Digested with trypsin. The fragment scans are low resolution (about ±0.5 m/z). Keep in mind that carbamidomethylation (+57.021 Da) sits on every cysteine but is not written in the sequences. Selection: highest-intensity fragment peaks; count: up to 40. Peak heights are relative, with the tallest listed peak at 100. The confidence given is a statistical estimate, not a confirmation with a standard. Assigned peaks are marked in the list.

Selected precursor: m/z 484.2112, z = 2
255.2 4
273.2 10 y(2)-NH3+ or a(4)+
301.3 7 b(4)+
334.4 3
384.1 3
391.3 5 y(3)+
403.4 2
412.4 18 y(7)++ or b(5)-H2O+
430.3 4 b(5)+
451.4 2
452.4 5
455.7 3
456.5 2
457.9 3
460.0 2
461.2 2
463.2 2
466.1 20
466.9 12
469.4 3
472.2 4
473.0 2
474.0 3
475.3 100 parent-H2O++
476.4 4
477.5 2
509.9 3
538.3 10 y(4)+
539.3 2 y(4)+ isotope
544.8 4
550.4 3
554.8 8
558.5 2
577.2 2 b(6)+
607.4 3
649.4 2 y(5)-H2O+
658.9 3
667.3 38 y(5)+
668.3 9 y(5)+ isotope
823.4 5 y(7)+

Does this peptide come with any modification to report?
Yes, the peptide carries oxidation on M6.

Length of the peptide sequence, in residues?
9 residues long.

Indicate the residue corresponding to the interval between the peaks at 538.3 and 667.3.
Gap of 129.0 observed, consistent with residue mass 129.0 for glutamate (E).

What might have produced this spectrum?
{"GSGVEM(ox)TDR": "very strong, 99%"}